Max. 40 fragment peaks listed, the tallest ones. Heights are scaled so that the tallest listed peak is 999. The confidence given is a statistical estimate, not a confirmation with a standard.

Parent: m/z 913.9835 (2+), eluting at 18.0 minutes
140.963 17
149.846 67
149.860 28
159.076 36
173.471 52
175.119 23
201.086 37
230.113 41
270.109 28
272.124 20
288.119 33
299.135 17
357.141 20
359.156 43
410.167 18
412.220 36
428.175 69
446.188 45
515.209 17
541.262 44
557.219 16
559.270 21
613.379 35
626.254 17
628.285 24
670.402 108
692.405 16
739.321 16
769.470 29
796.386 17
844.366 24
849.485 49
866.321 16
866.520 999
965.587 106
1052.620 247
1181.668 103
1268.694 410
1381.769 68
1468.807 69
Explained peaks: [(175.119, "y1 +R"), (613.379, "y4 +PK[GG]V"), (670.402, "y5 +G"), (769.470, "y6 +V"), (866.520, "y7 +P"), (965.587, "y8 +V"), (1052.620, "y9 +S"), (1181.668, "y10 +E"), (1268.694, "y11 +S"), (1381.769, "y12 +I"), (1468.807, "y13 +S"), (159.076, "b2 +SA"), (230.113, "b3 +A"), (359.156, "b4 +E"), (446.188, "b5 +S"), (559.270, "b6 +I"), (849.485, "y7-NH3"), (428.175, "b5-H2O"), (541.262, "b6-H2O"), (844.366, "b9-H2O"), (201.086, "int AE"), (270.109, "int AES-H2O"), (272.124, "int AAE"), (288.119, "int AES"), (692.405, "int PVGPK[GG]V")]
Interpretation: SAAESISESVPVGPK[GG]VR (prob. 0.99)
PTMs: a diglycine remnant of ubiquitin on K15
Monoisotopic mass: 1825.9534 Da
Precursor error: -0.5 ppm
Explained intensity: 88%
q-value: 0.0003
Protein match: Ubiquitin carboxyl-terminal hydrolase 5 (Usp5, P56399)
Location: 779-795
Protein's organism: Mus musculus
Order not fixed by the main ion series: S1-A2, P14-V16

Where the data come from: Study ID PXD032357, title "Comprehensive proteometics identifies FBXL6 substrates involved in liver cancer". Sampled organism(s): Mus musculus. Digested with trypsin. Spectra were acquired by HCD fragmentation; the instrument was Orbitrap Fusion.